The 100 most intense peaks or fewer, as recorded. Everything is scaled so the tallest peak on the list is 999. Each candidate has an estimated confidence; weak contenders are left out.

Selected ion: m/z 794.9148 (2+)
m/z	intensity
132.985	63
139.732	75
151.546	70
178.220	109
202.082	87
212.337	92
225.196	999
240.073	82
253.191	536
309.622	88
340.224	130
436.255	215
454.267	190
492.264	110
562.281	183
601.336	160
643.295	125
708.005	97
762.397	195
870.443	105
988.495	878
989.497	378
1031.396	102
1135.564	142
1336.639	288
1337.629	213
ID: (+26)-ILSNFPESLTDAQK, 40%; or anything else, 60%
Precursor neutral mass: 1587.815 Da
Interpreted peaks:
a2 225.196
y9 988.495
b2 253.191
y9 M+1 989.497
y12 1336.639
b4-H2O 436.255
y7 762.397
b4 454.267
y5 562.281
b5 601.336
y10 1135.564
b3 340.224
internal PESLTD 643.295
internal SN 202.082

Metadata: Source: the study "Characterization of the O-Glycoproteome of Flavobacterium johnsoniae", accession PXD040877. Biological source: Flavobacterium johnsoniae UW101. Sample conditions: strain: UW101; extract: SDS-PAGE gel bands, trypsin digest. The protein sample was treated with trypsin for digestion. Data were collected on Orbitrap Fusion Lumos.